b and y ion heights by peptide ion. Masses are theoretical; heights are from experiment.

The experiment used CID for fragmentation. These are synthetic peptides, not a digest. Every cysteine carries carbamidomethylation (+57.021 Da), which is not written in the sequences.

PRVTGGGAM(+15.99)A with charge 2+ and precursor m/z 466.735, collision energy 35
#1 mass: 422.170 relInt: 100.0 ann: y5
#2 mass: 696.379 relInt: 35.0 ann: b8
#3 mass: 454.277 relInt: 23.0 ann: b4
#4 mass: 348.693 relInt: 10.0 ann: b8++
#5 mass: 237.090 relInt: 8.0 ann: y2
#6 mass: 353.230 relInt: 6.0 ann: b3
#7 mass: 365.149 relInt: 5.0 ann: y4
#8 mass: 418.208 relInt: 4.0 ann: y9++
#9 mass: 568.320 relInt: 4.0 ann: b6
#10 mass: 625.342 relInt: 4.0 ann: b7
#11 mass: 679.308 relInt: 4.0 ann: y8
#12 mass: 835.409 relInt: 4.0 ann: y9
#13 mass: 308.127 relInt: 3.0 ann: y3
#14 mass: 479.192 relInt: 3.0 ann: y6
#15 mass: 254.161 relInt: 2.0 ann: b2
#16 mass: 256.153 relInt: 2.0 ann: b5++
#17 mass: 511.299 relInt: 2.0 ann: b5
#18 mass: 580.240 relInt: 2.0 ann: y7
#19 mass: 284.664 relInt: 1.0 ann: b6++

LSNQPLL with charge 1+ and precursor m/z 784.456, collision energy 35
#1 mass: 443.225 relInt: 100.0 ann: b4
#2 mass: 653.362 relInt: 66.0 ann: b6
#3 mass: 342.239 relInt: 36.0 ann: y3
#4 mass: 584.340 relInt: 12.0 ann: y5
#5 mass: 540.278 relInt: 11.0 ann: b5
#6 mass: 470.297 relInt: 9.0 ann: y4
#7 mass: 671.372 relInt: 5.0 ann: y6
#8 mass: 315.166 relInt: 3.0 ann: b3
#9 mass: 245.186 relInt: 2.0 ann: y2

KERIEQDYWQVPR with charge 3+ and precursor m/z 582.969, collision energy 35
#1 mass: 499.299 relInt: 100.0 ann: y4
#2 mass: 685.378 relInt: 96.0 ann: y5
#3 mass: 809.902 relInt: 79.0 ann: y12++
#4 mass: 450.233 relInt: 66.0 ann: b7++
#5 mass: 624.804 relInt: 46.0 ann: b9++
#6 mass: 531.764 relInt: 45.0 ann: b8++
#7 mass: 371.240 relInt: 40.0 ann: y3
#8 mass: 848.441 relInt: 39.0 ann: y6
#9 mass: 688.833 relInt: 36.0 ann: b10++
#10 mass: 272.172 relInt: 29.0 ann: y2
#11 mass: 738.367 relInt: 25.0 ann: b11++
#12 mass: 745.381 relInt: 23.0 ann: y11++
#13 mass: 482.238 relInt: 21.0 ann: y7++
#14 mass: 610.788 relInt: 21.0 ann: y9++
#15 mass: 899.458 relInt: 12.0 ann: b7
#16 mass: 343.193 relInt: 11.0 ann: y5++
#17 mass: 786.894 relInt: 11.0 ann: b12++
#18 mass: 963.468 relInt: 11.0 ann: y7
#19 mass: 392.719 relInt: 10.0 ann: b6++
#20 mass: 656.373 relInt: 10.0 ann: b5
#21 mass: 1062.521 relInt: 9.0 ann: b8
#22 mass: 527.330 relInt: 8.0 ann: b4
#23 mass: 784.431 relInt: 8.0 ann: b6
#24 mass: 424.724 relInt: 7.0 ann: y6++
#25 mass: 175.119 relInt: 5.0 ann: y1
#26 mass: 414.246 relInt: 4.0 ann: b3
#27 mass: 546.267 relInt: 4.0 ann: y8++
#28 mass: 328.690 relInt: 3.0 ann: b5++
#29 mass: 667.330 relInt: 3.0 ann: y10++
#30 mass: 250.153 relInt: 2.0 ann: y4++
#31 mass: 1091.527 relInt: 2.0 ann: y8
#32 mass: 1248.601 relInt: 2.0 ann: b9
#33 mass: 258.145 relInt: 1.0 ann: b2

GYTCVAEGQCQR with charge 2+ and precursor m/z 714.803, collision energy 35
#1 mass: 848.368 relInt: 100.0 ann: y7
#2 mass: 648.288 relInt: 96.0 ann: y5
#3 mass: 777.331 relInt: 66.0 ann: y6
#4 mass: 604.761 relInt: 41.0 ann: y10++
#5 mass: 463.208 relInt: 39.0 ann: y3
#6 mass: 781.319 relInt: 37.0 ann: b7
#7 mass: 581.239 relInt: 25.0 ann: b5
#8 mass: 652.276 relInt: 22.0 ann: b6
#9 mass: 947.436 relInt: 22.0 ann: y8
#10 mass: 966.399 relInt: 20.0 ann: b9
#11 mass: 554.237 relInt: 19.0 ann: y9++
#12 mass: 591.267 relInt: 15.0 ann: y4
#13 mass: 1107.467 relInt: 11.0 ann: y9
#14 mass: 1254.488 relInt: 10.0 ann: b11
#15 mass: 838.340 relInt: 8.0 ann: b8
#16 mass: 1126.429 relInt: 6.0 ann: b10
#17 mass: 303.178 relInt: 5.0 ann: y2
#18 mass: 322.140 relInt: 3.0 ann: b3
#19 mass: 482.170 relInt: 3.0 ann: b4
#20 mass: 389.169 relInt: 2.0 ann: y6++
#21 mass: 686.293 relInt: 2.0 ann: y11++
#22 mass: 1208.515 relInt: 2.0 ann: y10

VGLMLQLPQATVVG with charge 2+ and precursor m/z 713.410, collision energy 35
#1 mass: 671.372 relInt: 100.0 ann: y7
#2 mass: 755.448 relInt: 83.3 ann: b7
#3 mass: 642.364 relInt: 53.3 ann: b6
#4 mass: 1251.713 relInt: 53.3 ann: b12
#5 mass: 784.456 relInt: 46.7 ann: y8
#6 mass: 514.306 relInt: 10.0 ann: b5
#7 mass: 912.515 relInt: 10.0 ann: y9
#8 mass: 1025.599 relInt: 10.0 ann: y10
#9 mass: 1051.597 relInt: 10.0 ann: b10
#10 mass: 1152.645 relInt: 10.0 ann: b11
#11 mass: 401.222 relInt: 3.3 ann: b4
#12 mass: 980.560 relInt: 3.3 ann: b9

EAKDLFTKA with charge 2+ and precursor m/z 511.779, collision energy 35
#1 mass: 467.256 relInt: 100.0 ann: b8++
#2 mass: 447.258 relInt: 48.2 ann: y8++
#3 mass: 411.740 relInt: 44.7 ann: y7++
#4 mass: 579.350 relInt: 23.5 ann: y5
#5 mass: 694.377 relInt: 18.8 ann: y6
#6 mass: 805.409 relInt: 17.7 ann: b7
#7 mass: 444.209 relInt: 15.3 ann: b4
#8 mass: 466.266 relInt: 12.9 ann: y4
#9 mass: 822.472 relInt: 12.9 ann: y7
#10 mass: 201.087 relInt: 10.6 ann: b2
#11 mass: 218.150 relInt: 10.6 ann: y2
#12 mass: 319.198 relInt: 8.2 ann: y3
#13 mass: 704.361 relInt: 5.9 ann: b6
#14 mass: 329.182 relInt: 4.7 ann: b3
#15 mass: 347.692 relInt: 3.5 ann: y6++
#16 mass: 403.208 relInt: 3.5 ann: b7++
#17 mass: 557.293 relInt: 3.5 ann: b5
#18 mass: 933.504 relInt: 3.5 ann: b8
#19 mass: 893.509 relInt: 2.4 ann: y8

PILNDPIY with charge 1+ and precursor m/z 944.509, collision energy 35
#1 mass: 553.298 relInt: 100.0 ann: b5
#2 mass: 763.435 relInt: 54.0 ann: b7
#3 mass: 392.218 relInt: 16.0 ann: y3
#4 mass: 734.372 relInt: 12.0 ann: y6
#5 mass: 438.271 relInt: 9.0 ann: b4
#6 mass: 507.245 relInt: 8.0 ann: y4
#7 mass: 621.288 relInt: 5.0 ann: y5
#8 mass: 650.351 relInt: 4.0 ann: b6
#9 mass: 324.228 relInt: 3.0 ann: b3

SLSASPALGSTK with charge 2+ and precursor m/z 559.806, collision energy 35
#1 mass: 918.489 relInt: 100.0 ann: y10
#2 mass: 673.388 relInt: 63.0 ann: y7
#3 mass: 760.420 relInt: 44.0 ann: y8
#4 mass: 201.123 relInt: 20.0 ann: b2
#5 mass: 831.457 relInt: 18.0 ann: y9
#6 mass: 459.748 relInt: 17.0 ann: y10++
#7 mass: 446.225 relInt: 16.0 ann: b5
#8 mass: 392.214 relInt: 11.0 ann: y4
#9 mass: 288.155 relInt: 7.0 ann: b3
#10 mass: 359.193 relInt: 4.0 ann: b4
#11 mass: 505.298 relInt: 4.0 ann: y5
#12 mass: 727.398 relInt: 4.0 ann: b8
#13 mass: 380.714 relInt: 3.0 ann: y8++
#14 mass: 335.193 relInt: 2.0 ann: y3
#15 mass: 516.290 relInt: 2.0 ann: y11++
#16 mass: 614.314 relInt: 2.0 ann: b7
#17 mass: 784.420 relInt: 2.0 ann: b9
#18 mass: 248.160 relInt: 1.0 ann: y2
#19 mass: 576.335 relInt: 1.0 ann: y6
#20 mass: 871.452 relInt: 1.0 ann: b10

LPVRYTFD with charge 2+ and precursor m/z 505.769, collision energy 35
#1 mass: 449.227 relInt: 100.0 ann: y7++
#2 mass: 730.425 relInt: 28.0 ann: b6
#3 mass: 800.394 relInt: 18.0 ann: y6
#4 mass: 897.446 relInt: 16.0 ann: y7
#5 mass: 439.250 relInt: 15.0 ann: b7++
#6 mass: 281.113 relInt: 13.0 ann: y2
#7 mass: 877.493 relInt: 13.0 ann: b7
#8 mass: 701.325 relInt: 11.0 ann: y5
#9 mass: 466.314 relInt: 7.0 ann: b4
#10 mass: 629.377 relInt: 6.0 ann: b5
#11 mass: 211.144 relInt: 4.0 ann: b2
#12 mass: 365.716 relInt: 3.0 ann: b6++
#13 mass: 545.224 relInt: 2.0 ann: y4
#14 mass: 233.660 relInt: 1.0 ann: b4++
#15 mass: 310.213 relInt: 1.0 ann: b3
#16 mass: 382.161 relInt: 1.0 ann: y3

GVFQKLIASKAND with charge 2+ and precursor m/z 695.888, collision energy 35
#1 mass: 605.289 relInt: 100.0 ann: y6
#2 mass: 786.487 relInt: 80.0 ann: b7
#3 mass: 831.457 relInt: 77.0 ann: y8
#4 mass: 629.369 relInt: 71.0 ann: b12++
#5 mass: 718.373 relInt: 65.0 ann: y7
#6 mass: 617.843 relInt: 64.0 ann: y11++
#7 mass: 673.403 relInt: 63.0 ann: b6
#8 mass: 534.252 relInt: 61.0 ann: y5
#9 mass: 857.524 relInt: 57.0 ann: b8
#10 mass: 959.552 relInt: 35.0 ann: y9
#11 mass: 944.556 relInt: 33.0 ann: b9
#12 mass: 572.348 relInt: 30.0 ann: b11++
#13 mass: 447.220 relInt: 27.0 ann: y4
#14 mass: 1072.651 relInt: 22.0 ann: b10
#15 mass: 667.377 relInt: 14.0 ann: y12++
#16 mass: 1143.688 relInt: 14.0 ann: b11
#17 mass: 560.319 relInt: 13.0 ann: b5
#18 mass: 432.224 relInt: 12.0 ann: b4
#19 mass: 536.829 relInt: 10.0 ann: b10++
#20 mass: 304.166 relInt: 7.0 ann: b3
#21 mass: 319.125 relInt: 7.0 ann: y3
#22 mass: 472.782 relInt: 7.0 ann: b9++
#23 mass: 1087.611 relInt: 7.0 ann: y10
#24 mass: 1234.679 relInt: 7.0 ann: y11
#25 mass: 248.088 relInt: 4.0 ann: y2
#26 mass: 480.280 relInt: 4.0 ann: y9++
#27 mass: 544.309 relInt: 4.0 ann: y10++
#28 mass: 429.266 relInt: 2.0 ann: b8++
#29 mass: 416.232 relInt: 1.0 ann: y8++

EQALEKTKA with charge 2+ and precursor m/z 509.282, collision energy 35
#1 mass: 464.759 relInt: 100.0 ann: b8++
#2 mass: 800.415 relInt: 75.4 ann: b7
#3 mass: 576.335 relInt: 70.5 ann: y5
#4 mass: 689.419 relInt: 63.9 ann: y6
#5 mass: 447.293 relInt: 57.4 ann: y4
#6 mass: 760.456 relInt: 57.4 ann: y7
#7 mass: 442.230 relInt: 49.2 ann: b4
#8 mass: 329.146 relInt: 41.0 ann: b3
#9 mass: 380.732 relInt: 29.5 ann: y7++
#10 mass: 571.272 relInt: 29.5 ann: b5
#11 mass: 258.108 relInt: 22.9 ann: b2
#12 mass: 699.367 relInt: 22.9 ann: b6
#13 mass: 218.150 relInt: 18.0 ann: y2
#14 mass: 319.198 relInt: 18.0 ann: y3
#15 mass: 444.761 relInt: 18.0 ann: y8++
#16 mass: 400.711 relInt: 8.2 ann: b7++
#17 mass: 345.213 relInt: 3.3 ann: y6++
#18 mass: 888.515 relInt: 3.3 ann: y8
#19 mass: 928.510 relInt: 3.3 ann: b8